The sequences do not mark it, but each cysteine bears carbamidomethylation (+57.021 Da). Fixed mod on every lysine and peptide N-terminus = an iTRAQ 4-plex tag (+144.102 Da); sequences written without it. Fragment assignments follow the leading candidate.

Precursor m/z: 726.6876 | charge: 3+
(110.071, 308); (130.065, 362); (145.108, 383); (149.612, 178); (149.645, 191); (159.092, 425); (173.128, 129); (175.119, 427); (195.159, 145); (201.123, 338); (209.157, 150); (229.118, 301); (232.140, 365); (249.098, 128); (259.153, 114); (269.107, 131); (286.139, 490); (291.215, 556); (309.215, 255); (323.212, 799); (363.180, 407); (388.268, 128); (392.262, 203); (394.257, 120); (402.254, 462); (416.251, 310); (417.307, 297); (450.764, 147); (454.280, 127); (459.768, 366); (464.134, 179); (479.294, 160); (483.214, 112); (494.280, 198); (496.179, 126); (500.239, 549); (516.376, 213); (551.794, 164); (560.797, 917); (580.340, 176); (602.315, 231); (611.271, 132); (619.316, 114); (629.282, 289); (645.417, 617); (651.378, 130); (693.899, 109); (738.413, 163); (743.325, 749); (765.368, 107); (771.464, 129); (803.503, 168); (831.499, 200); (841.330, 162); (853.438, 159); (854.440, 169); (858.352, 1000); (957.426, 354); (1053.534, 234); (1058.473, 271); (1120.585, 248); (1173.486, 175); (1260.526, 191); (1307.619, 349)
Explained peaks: y1 (175.119), y2 (232.140), y3 (363.180), y4 (500.239), y5 (629.282), y6 (743.325), y7 (858.352), y8 (957.426), y9 (1058.473), y10 (1173.486), y11 (1260.526), b1 (417.307), b1++ (209.157), b2 (516.376), b3 (645.417), b3++ (323.212), b4 (831.499), b4++ (416.251), b5++ (459.768), b7 (1120.585), b7++ (560.797), y4-NH3 (483.214), y5-H2O (611.271), y7-NH3 (841.330), b5-H2O++ (450.764), b6-H2O++ (494.280), b7-H2O++ (551.794), b8-H2O++ (602.315), a4 (803.503), internal-TV-CO (173.128), internal-TV (201.123), internal-VE (229.118), internal-HM (269.107), internal-DNEH (496.179), H immonium (110.071), W immonium (159.092), cleaved tag (145.108)
Proposed peptide: KVEWSSDTVDNEHMGR
Est. probability: 0.99
PTMs: only the fixed ones
Precursor mass error: -0.2 ppm
Share of listed intensity explained: 69%
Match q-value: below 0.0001
Species: Mus musculus
Order not shown by the fragments: none

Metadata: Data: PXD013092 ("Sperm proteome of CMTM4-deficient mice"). Source organism: Mus musculus. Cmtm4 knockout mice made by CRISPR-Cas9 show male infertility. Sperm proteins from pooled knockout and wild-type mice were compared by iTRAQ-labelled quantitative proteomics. Protease used: trypsin. Instrument of acquisition: Q Exactive.